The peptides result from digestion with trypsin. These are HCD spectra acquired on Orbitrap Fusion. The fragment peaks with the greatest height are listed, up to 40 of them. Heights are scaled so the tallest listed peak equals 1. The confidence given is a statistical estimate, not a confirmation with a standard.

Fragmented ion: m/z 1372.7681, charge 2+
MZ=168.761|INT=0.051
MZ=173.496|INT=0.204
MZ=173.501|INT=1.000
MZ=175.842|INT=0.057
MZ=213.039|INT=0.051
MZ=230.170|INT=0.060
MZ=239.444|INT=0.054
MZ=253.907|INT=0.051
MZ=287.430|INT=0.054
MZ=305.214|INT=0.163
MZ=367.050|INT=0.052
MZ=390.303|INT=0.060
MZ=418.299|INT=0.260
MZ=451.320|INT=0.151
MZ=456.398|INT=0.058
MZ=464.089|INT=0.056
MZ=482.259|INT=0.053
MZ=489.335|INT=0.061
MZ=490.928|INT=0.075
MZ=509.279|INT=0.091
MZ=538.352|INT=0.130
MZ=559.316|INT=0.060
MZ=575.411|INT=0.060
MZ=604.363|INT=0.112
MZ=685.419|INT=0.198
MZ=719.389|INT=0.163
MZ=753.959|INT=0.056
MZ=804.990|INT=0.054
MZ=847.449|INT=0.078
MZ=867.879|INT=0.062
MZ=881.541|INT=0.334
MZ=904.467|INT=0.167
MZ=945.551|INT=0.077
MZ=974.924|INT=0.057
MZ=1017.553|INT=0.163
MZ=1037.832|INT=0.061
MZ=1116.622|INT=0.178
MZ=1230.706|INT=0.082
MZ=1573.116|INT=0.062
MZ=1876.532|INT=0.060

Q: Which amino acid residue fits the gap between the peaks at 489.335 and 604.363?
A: The observed gap, 115.028, agrees with the residue mass of aspartate (D), 115.027.

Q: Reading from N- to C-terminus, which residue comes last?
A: The residue is lysine (K).

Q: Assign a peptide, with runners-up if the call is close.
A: [+304.2071]-LADDQGLVLMTTVAMPVFSK[+304.2071] - firm, 99%

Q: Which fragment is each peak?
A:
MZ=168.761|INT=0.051 unassigned
MZ=173.496|INT=0.204 unassigned
MZ=173.501|INT=1.000 unassigned
MZ=175.842|INT=0.057 unassigned
MZ=213.039|INT=0.051 unassigned
MZ=230.170|INT=0.060 unassigned
MZ=239.444|INT=0.054 unassigned
MZ=253.907|INT=0.051 unassigned
MZ=287.430|INT=0.054 unassigned
MZ=305.214|INT=0.163 whole tag
MZ=367.050|INT=0.052 unassigned
MZ=390.303|INT=0.060 a1
MZ=418.299|INT=0.260 b1
MZ=451.320|INT=0.151 y1
MZ=456.398|INT=0.058 unassigned
MZ=464.089|INT=0.056 unassigned
MZ=482.259|INT=0.053 unassigned
MZ=489.335|INT=0.061 b2
MZ=490.928|INT=0.075 unassigned
MZ=509.279|INT=0.091 unassigned
MZ=538.352|INT=0.130 y2
MZ=559.316|INT=0.060 unassigned
MZ=575.411|INT=0.060 unassigned
MZ=604.363|INT=0.112 b3
MZ=685.419|INT=0.198 y3
MZ=719.389|INT=0.163 b4
MZ=753.959|INT=0.056 unassigned
MZ=804.990|INT=0.054 unassigned
MZ=847.449|INT=0.078 b5
MZ=867.879|INT=0.062 unassigned
MZ=881.541|INT=0.334 y5
MZ=904.467|INT=0.167 b6
MZ=945.551|INT=0.077 unassigned
MZ=974.924|INT=0.057 unassigned
MZ=1017.553|INT=0.163 b7
MZ=1037.832|INT=0.061 unassigned
MZ=1116.622|INT=0.178 b8
MZ=1230.706|INT=0.082 unassigned
MZ=1573.116|INT=0.062 unassigned
MZ=1876.532|INT=0.060 unassigned

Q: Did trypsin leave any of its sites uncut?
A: Missed cleavages: none.